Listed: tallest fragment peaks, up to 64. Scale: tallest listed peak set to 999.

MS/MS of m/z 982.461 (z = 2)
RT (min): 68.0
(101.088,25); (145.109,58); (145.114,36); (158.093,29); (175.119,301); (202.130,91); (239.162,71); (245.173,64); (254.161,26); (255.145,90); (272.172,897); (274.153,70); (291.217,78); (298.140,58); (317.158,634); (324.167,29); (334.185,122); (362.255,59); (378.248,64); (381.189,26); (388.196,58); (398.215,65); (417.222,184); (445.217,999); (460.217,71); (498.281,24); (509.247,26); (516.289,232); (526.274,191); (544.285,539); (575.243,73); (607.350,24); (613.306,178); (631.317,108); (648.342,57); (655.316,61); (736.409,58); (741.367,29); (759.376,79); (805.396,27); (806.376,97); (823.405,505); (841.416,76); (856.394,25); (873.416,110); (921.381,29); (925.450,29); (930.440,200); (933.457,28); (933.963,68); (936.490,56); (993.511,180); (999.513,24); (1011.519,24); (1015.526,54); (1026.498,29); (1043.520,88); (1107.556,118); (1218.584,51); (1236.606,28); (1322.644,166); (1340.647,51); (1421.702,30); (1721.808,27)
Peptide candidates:
1. (itraq4)-GDQVSQNGLPAEQGS(ph)PR: 90%
PTMs: an iTRAQ 4-plex tag on the N-terminus and phosphorylation on S15
Chemical formula: C74[13C]3H127N25[15N]O32P
Theoretical neutral mass: 1962.8918 Da
Measured neutral mass: 1962.907 Da
Residues whose order the peaks leave open: P10-E12, Q13-S15
Fragment ions: 445.217 -> b3, 272.172 -> y2, 317.158 -> b2, 544.285 -> b4, 823.405 -> y8-98, 175.119 -> y1, 516.289 -> a4, 930.440 -> b8, 526.274 -> b4-18, 417.222 -> a3, 993.511 -> y10-98, 613.306 -> b5-18, 1322.644 -> b12-18, 1107.556 -> y11-98, 873.416 -> b7, 631.317 -> b5, 202.130 -> b1, 255.145 -> y2-17, 1043.520 -> b9, 759.376 -> b6, 398.215 -> y4-98, 655.316 -> y6-98, 145.109 -> tag ion, 298.140 -> internal PAE, 936.490 -> y9-98, 1015.526 -> a9, 1340.647 -> b12, 1421.702 -> y14-98, 741.367 -> b6-18, 158.093 -> y1-17, 1026.498 -> b9-17, 921.381 -> y8, 933.457 -> p-98^2+, 254.161 -> y2-18, 856.394 -> b7-17

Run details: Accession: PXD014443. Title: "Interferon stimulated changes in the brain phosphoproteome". Sample from Mus musculus. Recorded for this sample: material: primary astrocytes; extract: singly phosphorylated peptides; fraction: 2. enzyme=trypsin. The peptides were measured on Q Exactive.